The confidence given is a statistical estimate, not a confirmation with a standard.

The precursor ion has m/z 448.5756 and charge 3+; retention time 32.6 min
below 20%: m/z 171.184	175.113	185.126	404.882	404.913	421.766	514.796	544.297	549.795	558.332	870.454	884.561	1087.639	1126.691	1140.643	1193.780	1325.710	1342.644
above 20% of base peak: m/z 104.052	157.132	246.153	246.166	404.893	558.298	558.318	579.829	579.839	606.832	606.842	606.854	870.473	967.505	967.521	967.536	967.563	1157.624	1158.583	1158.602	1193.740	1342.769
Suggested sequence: MPSGEIRLVDAR
Confidence: good, 90%
PTMs: none
Intensity explained: 26%
Protein match: Large ribosomal subunit protein uL2 (rplB, A0ABN8UUH1)
Neutral mass: 1342.705 Da
Labelled peaks: imm. M (104.052), y(2)+ (246.153), y(7)++ (421.766), y(9)++ (514.796), b(10)++ (549.795), y(10)++ (558.318), y(11)++ (606.842)

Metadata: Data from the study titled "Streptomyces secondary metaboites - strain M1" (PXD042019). Sampled organism(s): Streptomyces globisporus. Mycelium sonicated in ammonium bicarbonate, TCA/acetone precipitation, reduction, alkylation, trypsin/Lys-C digestion; microflow C18 LC (90 min gradient) on TripleTOF 5600, positive ESI, data-dependent acquisition. Conditions of this sample: strain: M1 (rhizosphere isolate); material: mycelium (intracellular proteins); time: 3 days; extract: tryptic/Lys-C peptides of TCA-precipitated protein. Protein cleavage by trypsin. The experiment used TripleTOF 5600 as its mass spectrometer.